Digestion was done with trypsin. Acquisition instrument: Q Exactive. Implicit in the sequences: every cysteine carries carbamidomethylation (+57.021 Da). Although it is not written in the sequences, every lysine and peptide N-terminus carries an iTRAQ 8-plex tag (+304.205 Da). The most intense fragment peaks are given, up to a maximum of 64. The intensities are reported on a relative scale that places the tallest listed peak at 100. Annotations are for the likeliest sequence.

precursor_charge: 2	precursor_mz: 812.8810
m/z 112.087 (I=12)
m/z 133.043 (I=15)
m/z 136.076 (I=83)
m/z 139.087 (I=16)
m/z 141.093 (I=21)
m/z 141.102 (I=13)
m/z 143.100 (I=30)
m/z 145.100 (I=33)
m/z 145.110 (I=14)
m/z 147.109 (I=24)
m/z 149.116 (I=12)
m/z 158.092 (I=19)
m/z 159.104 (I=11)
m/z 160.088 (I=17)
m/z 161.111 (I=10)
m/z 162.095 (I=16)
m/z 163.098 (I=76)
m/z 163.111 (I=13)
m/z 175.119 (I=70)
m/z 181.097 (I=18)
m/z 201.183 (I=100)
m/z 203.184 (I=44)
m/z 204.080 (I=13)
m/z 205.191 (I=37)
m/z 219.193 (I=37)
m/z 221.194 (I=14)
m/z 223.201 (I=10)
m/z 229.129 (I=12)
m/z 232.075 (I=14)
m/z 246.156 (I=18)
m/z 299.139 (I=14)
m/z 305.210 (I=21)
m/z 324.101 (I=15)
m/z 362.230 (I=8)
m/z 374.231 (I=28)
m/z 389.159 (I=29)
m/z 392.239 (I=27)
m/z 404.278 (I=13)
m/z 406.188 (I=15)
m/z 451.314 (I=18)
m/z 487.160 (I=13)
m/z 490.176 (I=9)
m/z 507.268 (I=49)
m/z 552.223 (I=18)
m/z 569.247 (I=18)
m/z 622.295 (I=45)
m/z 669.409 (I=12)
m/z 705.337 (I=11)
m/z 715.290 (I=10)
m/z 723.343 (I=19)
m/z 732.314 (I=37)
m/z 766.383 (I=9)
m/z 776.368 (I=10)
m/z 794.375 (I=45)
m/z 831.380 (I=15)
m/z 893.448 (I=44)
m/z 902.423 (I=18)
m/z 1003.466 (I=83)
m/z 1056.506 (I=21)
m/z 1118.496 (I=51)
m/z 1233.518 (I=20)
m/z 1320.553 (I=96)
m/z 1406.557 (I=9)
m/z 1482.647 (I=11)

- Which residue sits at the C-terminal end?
  That is arginine (R).

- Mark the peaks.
  112.087 imm(R-17)
133.043 imm(C(cam))
136.076 imm(Y)
158.092 y1-17
175.119 y1
204.080 int CA-28
229.129 y2-17
232.075 int CA
246.156 y2
305.210 tag ion
324.101 int YC
389.159 y3-17
392.239 b1
406.188 y3
487.160 int YYC
507.268 b2
552.223 y4-17
569.247 y4
622.295 b3
705.337 b4-18
715.290 y5-17
723.343 b4
732.314 y5
766.383 a5
776.368 b5-18
794.375 b5
831.380 y6
893.448 b6
902.423 y7
1003.466 y8
1056.506 b7
1118.496 y9
1233.518 y10

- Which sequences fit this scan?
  {"SDDTAVYYCAR": 0.99}

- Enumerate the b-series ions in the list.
  b1, b2, b3, b4, b5, b6 and b7.